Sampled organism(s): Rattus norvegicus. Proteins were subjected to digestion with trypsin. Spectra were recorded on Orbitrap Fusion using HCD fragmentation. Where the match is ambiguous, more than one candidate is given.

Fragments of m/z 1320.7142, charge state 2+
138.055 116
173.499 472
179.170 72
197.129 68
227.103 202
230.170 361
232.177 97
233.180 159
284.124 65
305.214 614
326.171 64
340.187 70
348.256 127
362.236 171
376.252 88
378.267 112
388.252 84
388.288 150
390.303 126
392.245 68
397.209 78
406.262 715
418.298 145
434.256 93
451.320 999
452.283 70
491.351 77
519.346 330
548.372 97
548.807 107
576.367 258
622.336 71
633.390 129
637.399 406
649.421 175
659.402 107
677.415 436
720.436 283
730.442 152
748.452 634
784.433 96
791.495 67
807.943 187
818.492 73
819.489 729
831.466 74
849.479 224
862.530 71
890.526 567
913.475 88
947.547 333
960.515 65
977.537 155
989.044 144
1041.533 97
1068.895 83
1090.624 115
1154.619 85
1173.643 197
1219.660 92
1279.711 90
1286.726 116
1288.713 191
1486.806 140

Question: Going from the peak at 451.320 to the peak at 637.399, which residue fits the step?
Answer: That is a gap of 186.079, so it matches tryptophan (W) (residue mass 186.079).

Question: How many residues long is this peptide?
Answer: Residue count: 19.

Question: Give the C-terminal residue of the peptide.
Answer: K = lysine.

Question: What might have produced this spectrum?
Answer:
1. [TMTpro]-TLGTAAAGPELAELQEM[Oxidation]WK[TMTpro] (very high, 99%)

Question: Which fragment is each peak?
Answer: 227.103 = int PE; 284.124 = int GPE; 305.214 = intact tag; 340.187 = int PEL; 378.267 = a1; 397.209 = int GPEL; 406.262 = b1; 451.320 = y1; 491.351 = a2; 519.346 = b2; 548.372 = a3; 576.367 = b3; 637.399 = y2; 649.421 = a4; 659.402 = b4-H2O; 677.415 = b4; 720.436 = y3-CH4SO; 730.442 = b5-H2O; 748.452 = b5; 784.433 = y3; 791.495 = a6; 819.489 = b6; 849.479 = y4-CH4SO; 862.530 = a7; 890.526 = b7; 913.475 = y4; 947.547 = b8; 977.537 = y5-CH4SO; 1041.533 = y5; 1090.624 = y6-CH4SO; 1154.619 = y6; 1173.643 = b10; 1219.660 = y7-CH4SO; 1286.726 = b11; 1288.713 = precursor-CH4SO++; 1486.806 = b13

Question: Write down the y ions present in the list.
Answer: y1, y2, y3, y4, y5 and y6.